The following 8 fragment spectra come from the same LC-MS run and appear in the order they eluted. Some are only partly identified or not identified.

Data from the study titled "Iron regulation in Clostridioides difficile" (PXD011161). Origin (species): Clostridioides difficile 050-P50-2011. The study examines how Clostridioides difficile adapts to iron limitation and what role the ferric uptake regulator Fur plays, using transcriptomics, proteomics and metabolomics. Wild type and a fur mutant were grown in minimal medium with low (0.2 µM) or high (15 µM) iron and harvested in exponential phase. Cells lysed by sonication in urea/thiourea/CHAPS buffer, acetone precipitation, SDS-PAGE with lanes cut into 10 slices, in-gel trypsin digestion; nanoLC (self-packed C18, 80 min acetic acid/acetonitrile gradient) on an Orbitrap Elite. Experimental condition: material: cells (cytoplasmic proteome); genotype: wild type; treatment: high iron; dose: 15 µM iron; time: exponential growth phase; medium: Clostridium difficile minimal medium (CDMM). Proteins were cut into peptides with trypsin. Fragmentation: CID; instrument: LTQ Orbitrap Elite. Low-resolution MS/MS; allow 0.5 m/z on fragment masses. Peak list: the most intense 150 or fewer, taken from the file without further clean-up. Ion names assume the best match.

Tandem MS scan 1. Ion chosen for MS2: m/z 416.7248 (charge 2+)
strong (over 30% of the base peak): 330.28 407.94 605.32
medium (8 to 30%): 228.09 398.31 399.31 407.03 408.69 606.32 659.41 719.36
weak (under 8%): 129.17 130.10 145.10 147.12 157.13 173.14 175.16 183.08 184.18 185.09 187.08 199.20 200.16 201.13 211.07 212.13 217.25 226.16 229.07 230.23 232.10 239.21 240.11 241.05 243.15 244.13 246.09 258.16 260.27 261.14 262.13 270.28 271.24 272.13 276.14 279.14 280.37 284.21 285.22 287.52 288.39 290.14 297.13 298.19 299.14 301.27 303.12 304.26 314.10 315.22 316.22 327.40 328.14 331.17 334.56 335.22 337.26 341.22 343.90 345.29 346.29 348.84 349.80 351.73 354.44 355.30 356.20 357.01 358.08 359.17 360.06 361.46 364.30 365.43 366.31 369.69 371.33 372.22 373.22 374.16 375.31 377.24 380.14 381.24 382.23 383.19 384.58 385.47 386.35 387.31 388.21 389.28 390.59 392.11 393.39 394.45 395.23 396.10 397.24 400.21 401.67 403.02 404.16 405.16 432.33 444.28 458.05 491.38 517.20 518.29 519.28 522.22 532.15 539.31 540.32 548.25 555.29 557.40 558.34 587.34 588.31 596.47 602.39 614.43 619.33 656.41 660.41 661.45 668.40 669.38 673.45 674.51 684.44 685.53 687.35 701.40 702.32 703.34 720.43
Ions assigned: 276.14 = y2 +EK; 405.16 = y3 +E; 518.29 = y4 +I; 605.32 = y5 +S; 303.12 = y5^2+; 719.36 = y6 +N; 228.09 = b2 +IN; 315.22 = b3 +S; 557.40 = b5 +IE; 587.34 = y5-H2O; 701.40 = y6-H2O; 702.32 = y6-NH3; 211.07 = b2-NH3; 407.94 = p-H2O^2+; 408.69 = p-NH3^2+; 519.28 = y4 13C; 558.34 = b5 13C; 588.31 = y5-H2O 13C; 606.32 = y5 13C; 703.34 = y6-NH3 13C; 720.43 = y6 13C
Best candidate: INSIEEK
Posterior probability: 0.95

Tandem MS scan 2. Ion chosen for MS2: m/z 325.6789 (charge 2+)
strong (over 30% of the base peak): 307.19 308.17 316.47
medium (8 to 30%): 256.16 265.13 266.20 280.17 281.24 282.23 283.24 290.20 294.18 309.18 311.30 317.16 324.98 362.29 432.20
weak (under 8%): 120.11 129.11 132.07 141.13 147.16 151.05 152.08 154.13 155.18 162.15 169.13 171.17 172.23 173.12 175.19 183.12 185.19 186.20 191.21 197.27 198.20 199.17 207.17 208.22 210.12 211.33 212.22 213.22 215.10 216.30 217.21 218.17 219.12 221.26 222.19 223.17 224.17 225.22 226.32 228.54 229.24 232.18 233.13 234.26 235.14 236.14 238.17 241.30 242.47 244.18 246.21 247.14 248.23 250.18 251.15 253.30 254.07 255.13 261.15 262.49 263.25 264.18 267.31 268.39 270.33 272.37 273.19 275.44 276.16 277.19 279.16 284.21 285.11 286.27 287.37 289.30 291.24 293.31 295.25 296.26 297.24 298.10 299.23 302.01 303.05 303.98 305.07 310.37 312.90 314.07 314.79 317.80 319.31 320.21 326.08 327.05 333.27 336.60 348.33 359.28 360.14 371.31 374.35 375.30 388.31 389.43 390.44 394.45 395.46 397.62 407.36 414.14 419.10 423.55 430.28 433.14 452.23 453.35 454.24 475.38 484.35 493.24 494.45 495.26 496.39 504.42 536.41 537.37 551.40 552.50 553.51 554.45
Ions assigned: none
Best candidate: unidentified

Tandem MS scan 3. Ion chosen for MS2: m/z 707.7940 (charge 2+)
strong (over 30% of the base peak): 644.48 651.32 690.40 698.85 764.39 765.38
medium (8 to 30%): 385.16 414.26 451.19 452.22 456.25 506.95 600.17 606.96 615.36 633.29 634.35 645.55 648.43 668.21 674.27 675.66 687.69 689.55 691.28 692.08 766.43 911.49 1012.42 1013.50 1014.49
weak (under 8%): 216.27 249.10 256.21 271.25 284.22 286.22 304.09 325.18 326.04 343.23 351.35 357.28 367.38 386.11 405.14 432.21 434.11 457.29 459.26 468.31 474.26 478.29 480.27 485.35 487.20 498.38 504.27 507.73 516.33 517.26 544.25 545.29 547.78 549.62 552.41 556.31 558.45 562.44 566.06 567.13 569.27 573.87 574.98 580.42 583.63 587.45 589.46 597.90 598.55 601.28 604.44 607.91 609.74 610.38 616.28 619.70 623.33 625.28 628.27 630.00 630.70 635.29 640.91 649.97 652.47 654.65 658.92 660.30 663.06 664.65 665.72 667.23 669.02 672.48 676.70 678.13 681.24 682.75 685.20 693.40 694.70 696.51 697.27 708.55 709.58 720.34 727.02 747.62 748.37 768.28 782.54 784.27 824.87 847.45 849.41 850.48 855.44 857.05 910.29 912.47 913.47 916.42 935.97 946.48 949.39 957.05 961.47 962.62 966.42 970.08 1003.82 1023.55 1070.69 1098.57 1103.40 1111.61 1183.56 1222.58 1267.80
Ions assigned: 451.19 = y3 +EM[Oxidation]R; 667.23 = y5 +TD; 764.39 = y6 +P; 911.49 = y7 +M[Oxidation]; 456.25 = y7^2+; 1012.42 = y8 +T; 506.95 = y8^2+; 1111.61 = y9 +V; 606.96 = y10^2+ +T; 504.27 = b5; 651.32 = b6 +M[Oxidation]; 748.37 = b7 +P; 849.41 = b8 +T; 286.22 = b3-H2O; 385.16 = b4-H2O; 633.29 = b6-H2O; 946.48 = b9-H2O; 1222.58 = b11-H2O; 698.85 = p-H2O^2+; 386.11 = b4-H2O 13C; 652.47 = b6 13C; 765.38 = y6 13C; 912.47 = y7 13C
Best candidate: SDTVTM[Oxidation]PTDEM[Oxidation]R
Posterior probability: 0.98

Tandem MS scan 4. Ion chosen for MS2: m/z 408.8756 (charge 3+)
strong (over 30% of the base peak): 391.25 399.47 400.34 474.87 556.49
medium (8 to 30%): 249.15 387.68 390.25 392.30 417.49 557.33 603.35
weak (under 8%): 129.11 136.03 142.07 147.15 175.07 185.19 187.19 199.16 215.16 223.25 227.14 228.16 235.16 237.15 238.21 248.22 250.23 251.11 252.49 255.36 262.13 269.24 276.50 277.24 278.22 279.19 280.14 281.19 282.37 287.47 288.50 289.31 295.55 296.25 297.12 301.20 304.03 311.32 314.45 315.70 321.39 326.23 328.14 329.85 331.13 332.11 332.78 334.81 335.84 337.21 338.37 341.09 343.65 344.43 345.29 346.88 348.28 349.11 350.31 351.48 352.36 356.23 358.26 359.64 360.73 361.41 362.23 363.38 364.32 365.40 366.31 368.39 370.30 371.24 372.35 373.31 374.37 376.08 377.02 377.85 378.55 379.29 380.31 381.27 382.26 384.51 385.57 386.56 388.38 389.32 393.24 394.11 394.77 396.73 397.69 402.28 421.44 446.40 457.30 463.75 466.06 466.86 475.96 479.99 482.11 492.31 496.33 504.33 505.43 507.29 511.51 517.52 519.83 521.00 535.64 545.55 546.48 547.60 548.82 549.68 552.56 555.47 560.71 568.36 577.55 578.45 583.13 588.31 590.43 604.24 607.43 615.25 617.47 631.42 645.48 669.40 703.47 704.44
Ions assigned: 417.49 = y7^2+; 474.87 = y8^2+ +D; 556.49 = y9^2+ +Y
Best candidate: IYDDKNESIK
Posterior probability: 0.90

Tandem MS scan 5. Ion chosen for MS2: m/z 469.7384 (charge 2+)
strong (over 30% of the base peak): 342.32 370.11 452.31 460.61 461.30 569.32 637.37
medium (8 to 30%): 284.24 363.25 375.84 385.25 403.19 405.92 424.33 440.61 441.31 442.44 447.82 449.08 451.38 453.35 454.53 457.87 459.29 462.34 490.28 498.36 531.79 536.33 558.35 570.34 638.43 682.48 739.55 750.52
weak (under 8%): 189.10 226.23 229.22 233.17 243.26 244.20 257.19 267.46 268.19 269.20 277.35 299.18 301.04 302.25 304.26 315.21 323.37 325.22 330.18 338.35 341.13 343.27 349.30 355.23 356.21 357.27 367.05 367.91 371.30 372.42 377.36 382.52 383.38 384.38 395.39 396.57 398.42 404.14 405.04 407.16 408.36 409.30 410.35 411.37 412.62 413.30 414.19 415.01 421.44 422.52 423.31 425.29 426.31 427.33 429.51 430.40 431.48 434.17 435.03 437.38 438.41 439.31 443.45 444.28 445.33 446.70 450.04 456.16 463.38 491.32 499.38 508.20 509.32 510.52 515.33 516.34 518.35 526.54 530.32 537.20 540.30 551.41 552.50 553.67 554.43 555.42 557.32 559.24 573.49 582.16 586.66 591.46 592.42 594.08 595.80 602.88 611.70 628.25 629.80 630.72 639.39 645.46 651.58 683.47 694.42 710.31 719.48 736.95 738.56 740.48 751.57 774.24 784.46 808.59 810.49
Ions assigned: 403.19 = y4; 490.28 = y5 +S; 637.37 = y6 +F; 750.52 = y7 +I; 375.84 = y7^2+; 189.10 = b2 +ST; 302.25 = b3 +I; 536.33 = b5 +FS; 385.25 = y4-H2O; 284.24 = b3-H2O; 460.61 = p-H2O^2+; 404.14 = y4 13C; 491.32 = y5 13C; 537.20 = b5 13C; 638.43 = y6 13C; 751.57 = y7 13C
Best candidate: STIFSGNGR
Posterior probability: 0.65
Could also be: something else, probability 0.35

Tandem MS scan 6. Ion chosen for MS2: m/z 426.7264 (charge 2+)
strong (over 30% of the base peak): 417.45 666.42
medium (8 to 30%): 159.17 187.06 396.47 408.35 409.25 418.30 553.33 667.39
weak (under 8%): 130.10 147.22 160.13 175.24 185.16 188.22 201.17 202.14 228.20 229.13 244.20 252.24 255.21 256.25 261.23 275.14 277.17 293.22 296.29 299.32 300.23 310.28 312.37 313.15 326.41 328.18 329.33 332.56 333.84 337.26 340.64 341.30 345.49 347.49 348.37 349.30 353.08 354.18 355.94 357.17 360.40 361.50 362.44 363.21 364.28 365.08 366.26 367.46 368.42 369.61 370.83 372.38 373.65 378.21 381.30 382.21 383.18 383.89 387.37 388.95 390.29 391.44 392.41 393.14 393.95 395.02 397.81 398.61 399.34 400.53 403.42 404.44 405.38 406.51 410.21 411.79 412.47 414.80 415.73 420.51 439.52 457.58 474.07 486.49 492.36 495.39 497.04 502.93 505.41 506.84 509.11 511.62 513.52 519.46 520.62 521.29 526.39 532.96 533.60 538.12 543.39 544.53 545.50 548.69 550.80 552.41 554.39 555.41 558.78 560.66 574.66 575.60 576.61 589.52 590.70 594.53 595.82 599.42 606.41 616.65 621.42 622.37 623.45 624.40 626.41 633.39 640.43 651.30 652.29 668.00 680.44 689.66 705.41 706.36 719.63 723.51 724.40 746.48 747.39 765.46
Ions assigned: 310.28 = y2 +YK; 553.33 = y4 +NE; 666.42 = y5 +L; 187.06 = b2 +SV; 300.23 = b3 +L; 543.39 = b5 +NE; 159.17 = a2; 417.45 = p-H2O^2+; 554.39 = y4 13C; 667.39 = y5 13C
Best candidate: SVLNEYK
Posterior probability: 0.35
Could also be: something else, probability 0.65

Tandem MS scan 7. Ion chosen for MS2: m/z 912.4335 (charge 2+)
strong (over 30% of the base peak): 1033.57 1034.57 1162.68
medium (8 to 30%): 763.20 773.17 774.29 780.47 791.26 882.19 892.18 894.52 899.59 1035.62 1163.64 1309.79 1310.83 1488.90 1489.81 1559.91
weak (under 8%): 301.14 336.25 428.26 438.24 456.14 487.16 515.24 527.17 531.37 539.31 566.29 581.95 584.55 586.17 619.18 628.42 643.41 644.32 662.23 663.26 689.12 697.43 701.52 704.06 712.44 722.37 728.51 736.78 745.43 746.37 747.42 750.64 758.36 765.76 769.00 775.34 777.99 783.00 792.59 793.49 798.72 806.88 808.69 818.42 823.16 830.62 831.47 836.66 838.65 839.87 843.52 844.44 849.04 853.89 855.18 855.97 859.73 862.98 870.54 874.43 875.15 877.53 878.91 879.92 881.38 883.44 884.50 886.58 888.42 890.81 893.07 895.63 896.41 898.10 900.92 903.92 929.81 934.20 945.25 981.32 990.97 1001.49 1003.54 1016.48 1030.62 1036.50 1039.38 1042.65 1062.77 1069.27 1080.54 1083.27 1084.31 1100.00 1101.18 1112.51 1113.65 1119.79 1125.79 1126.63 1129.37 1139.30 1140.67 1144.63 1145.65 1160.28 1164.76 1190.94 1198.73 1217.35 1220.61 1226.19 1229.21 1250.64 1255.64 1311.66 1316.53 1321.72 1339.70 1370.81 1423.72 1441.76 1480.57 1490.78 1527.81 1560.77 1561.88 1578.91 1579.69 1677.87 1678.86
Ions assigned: none
Best candidate: none found

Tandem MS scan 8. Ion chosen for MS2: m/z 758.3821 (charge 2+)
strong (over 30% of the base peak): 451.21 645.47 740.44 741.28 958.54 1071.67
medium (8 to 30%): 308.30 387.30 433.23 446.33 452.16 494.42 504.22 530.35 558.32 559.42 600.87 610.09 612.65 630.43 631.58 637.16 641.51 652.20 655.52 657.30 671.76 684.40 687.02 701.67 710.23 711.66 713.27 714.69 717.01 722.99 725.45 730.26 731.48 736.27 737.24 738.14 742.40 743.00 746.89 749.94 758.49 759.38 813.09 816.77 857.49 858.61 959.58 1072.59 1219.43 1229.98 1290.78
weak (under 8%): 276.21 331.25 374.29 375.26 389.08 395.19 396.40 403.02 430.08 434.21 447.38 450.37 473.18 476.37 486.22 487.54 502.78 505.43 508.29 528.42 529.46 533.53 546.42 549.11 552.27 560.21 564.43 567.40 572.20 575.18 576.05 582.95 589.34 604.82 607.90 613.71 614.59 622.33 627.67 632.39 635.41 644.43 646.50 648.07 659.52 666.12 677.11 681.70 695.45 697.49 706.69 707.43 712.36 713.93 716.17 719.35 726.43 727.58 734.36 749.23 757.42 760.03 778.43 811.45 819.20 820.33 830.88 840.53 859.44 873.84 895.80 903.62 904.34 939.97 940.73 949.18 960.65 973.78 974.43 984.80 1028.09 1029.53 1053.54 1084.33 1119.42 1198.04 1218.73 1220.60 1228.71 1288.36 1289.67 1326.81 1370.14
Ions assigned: none
Best candidate: unassigned